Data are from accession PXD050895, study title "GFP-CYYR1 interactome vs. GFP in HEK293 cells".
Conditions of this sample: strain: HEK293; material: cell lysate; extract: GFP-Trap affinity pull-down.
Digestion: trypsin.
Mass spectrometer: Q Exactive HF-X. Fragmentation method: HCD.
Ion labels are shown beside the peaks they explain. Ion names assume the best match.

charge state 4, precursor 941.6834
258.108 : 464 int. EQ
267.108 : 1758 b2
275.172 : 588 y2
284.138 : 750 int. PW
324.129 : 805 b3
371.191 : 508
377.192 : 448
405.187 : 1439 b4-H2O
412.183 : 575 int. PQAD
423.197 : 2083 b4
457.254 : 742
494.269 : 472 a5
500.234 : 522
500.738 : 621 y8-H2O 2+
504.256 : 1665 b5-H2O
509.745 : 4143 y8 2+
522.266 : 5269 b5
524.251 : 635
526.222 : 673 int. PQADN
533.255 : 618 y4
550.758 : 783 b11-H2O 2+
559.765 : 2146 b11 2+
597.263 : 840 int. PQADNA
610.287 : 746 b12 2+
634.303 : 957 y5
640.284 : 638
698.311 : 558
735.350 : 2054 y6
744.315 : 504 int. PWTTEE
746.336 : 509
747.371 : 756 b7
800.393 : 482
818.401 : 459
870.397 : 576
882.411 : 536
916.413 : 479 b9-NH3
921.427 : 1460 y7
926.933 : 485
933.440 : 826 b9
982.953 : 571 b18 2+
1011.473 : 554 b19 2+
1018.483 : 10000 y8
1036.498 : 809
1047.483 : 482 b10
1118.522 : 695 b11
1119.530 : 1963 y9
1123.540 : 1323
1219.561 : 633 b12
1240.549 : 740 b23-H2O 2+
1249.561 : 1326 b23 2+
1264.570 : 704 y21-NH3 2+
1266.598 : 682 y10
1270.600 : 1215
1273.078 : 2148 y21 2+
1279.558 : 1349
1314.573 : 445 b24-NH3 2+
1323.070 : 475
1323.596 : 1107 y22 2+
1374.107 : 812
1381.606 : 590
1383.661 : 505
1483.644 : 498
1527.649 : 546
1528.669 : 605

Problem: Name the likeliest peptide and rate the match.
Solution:
* EHGVVPQADNATPSERFEGPYTDFTPWTTEEQK - 0.99

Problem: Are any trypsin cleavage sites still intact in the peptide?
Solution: Total missed: 1 (after R16).

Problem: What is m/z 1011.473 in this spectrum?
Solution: That peak, m/z 1011.473, is b19 2+: the first 19 residues (EHGVVPQADNATPSERFEG), charge 2+.

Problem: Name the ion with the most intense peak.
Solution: m/z 1018.483, ion y8, the last 8 residues (PWTTEEQK), charge 1+.

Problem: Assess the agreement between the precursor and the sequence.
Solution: The mass error is -0.8 ppm, as the calculated m/z is 941.6841.